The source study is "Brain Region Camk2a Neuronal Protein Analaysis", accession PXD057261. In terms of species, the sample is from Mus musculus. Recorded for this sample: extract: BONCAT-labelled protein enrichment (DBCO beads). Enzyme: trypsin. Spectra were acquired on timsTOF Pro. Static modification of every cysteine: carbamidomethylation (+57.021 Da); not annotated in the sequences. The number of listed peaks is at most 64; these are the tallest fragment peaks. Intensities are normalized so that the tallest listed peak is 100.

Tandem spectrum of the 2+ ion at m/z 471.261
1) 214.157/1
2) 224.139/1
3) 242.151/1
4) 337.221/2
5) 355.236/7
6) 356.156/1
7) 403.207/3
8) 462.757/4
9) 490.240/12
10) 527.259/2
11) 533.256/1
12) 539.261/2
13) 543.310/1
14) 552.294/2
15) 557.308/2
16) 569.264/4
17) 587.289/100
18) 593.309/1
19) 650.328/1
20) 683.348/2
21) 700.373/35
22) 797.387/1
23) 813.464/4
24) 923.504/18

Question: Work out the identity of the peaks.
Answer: 403.207: y4, 490.240: y5, 587.289: y6, 700.373: y7, 813.464: y8, 242.151: b2, 355.236: b3, 683.348: y7-NH3, 224.139: b2-H2O, 214.157: a2, 356.156: internal PSGN

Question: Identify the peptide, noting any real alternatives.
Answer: QLLPSGNGR
Probability: 0.99
Lower-ranked matches: -

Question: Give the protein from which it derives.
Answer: Activity-dependent neuroprotector homeobox protein (Adnp, Q9Z103), residues 368 to 376.

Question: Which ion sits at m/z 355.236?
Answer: The peak at m/z 355.236 is the ion b3, which here means the first 3 residues (QLL), charge 1+.

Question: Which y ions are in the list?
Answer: y4, y5, y6, y7 and y8.

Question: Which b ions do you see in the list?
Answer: b2 and b3.